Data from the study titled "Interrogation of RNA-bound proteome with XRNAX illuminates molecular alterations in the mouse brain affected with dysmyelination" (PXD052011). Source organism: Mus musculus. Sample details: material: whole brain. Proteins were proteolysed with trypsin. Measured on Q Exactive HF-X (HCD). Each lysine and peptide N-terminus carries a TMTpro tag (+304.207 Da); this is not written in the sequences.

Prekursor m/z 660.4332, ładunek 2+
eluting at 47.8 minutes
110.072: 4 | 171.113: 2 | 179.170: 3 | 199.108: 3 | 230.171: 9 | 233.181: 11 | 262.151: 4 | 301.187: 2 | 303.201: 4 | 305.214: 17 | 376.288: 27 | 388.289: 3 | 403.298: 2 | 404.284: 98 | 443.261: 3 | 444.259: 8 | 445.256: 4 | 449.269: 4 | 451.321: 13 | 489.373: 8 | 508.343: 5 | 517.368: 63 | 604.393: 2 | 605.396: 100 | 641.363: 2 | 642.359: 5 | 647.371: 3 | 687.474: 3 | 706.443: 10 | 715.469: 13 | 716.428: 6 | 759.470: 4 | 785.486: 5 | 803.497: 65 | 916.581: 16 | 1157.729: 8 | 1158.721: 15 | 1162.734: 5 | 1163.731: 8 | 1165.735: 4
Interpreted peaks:
171.113 → internal PT-28
199.108 → internal PT
305.214 → tag ion
376.288 → a1
404.284 → b1
451.321 → y1
489.373 → a2
508.343 → y2
517.368 → b2
605.396 → y3
687.474 → a4
706.443 → y4
715.469 → b4
785.486 → y5-18
803.497 → y5
916.581 → y6
Possible sequences:
  VIPTPGK, 99%
Formula: C49[13C]14H108N10[15N]4O15; Calculated monoisotopic mass: 1318.8470 Da; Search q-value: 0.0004; Neutral mass: 1318.852 Da; Stretches of unproven order: none